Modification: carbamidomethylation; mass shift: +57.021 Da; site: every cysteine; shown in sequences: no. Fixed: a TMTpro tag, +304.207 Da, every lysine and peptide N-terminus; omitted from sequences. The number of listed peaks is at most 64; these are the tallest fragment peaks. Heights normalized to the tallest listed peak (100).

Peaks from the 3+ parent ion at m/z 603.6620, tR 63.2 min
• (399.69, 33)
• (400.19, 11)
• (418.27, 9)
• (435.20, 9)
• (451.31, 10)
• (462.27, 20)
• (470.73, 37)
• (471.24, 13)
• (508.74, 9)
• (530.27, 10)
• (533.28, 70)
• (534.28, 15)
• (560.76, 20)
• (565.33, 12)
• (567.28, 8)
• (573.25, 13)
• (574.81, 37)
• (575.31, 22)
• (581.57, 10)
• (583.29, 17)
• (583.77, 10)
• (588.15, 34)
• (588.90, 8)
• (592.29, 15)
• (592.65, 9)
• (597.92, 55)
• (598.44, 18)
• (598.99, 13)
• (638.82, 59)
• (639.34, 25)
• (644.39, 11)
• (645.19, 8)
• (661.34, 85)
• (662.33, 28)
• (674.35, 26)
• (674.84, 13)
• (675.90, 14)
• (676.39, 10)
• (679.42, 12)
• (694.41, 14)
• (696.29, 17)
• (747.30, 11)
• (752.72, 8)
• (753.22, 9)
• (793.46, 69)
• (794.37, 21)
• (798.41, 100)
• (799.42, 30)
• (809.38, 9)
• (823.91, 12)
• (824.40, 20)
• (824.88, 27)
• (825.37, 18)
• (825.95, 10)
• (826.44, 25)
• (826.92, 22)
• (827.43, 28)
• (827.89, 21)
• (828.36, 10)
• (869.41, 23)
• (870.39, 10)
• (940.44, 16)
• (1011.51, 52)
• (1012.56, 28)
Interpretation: LFGGNFAHQASVTR (high, 99%)
Modified residues: only the fixed ones
Molecular formula: C75[13C]7H126N22[15N]2O22
Error: -0.7 ppm
Bond coverage: 9 of 13
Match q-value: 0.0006
Assigned peaks: 798.41 y7; 661.34 y6; 533.28 y5; 793.46 b5; 638.82 b9^2; 597.92 p-H2O^3; 1011.51 b7; 574.81 b8^2; 399.69 y7^2; 799.42 y7+i; 1012.56 b7+i; 662.33 y6+i; 674.35 b10^2; 869.41 y8; 794.37 b5+i; 462.27 y4; 696.29 y13^2; 940.44 b6; 534.28 y5+i; 565.33 b2; 679.42 b4; 870.39 y8+i; 418.27 b1; 435.20 y8^2; 508.74 y9^2

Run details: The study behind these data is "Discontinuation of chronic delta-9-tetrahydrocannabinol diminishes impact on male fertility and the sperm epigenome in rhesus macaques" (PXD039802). Sample organism: Macaca mulatta. Sample conditions: run type: fraction series; material: seminal fluid; mixed conditions: pre-THC, moderate THC, heavy THC and post-discontinuation samples plus pooled reference. The digesting enzyme was trypsin. Tandem mass spectra were obtained on Orbitrap Fusion. Expect fragment mass errors of up to 0.5 m/z.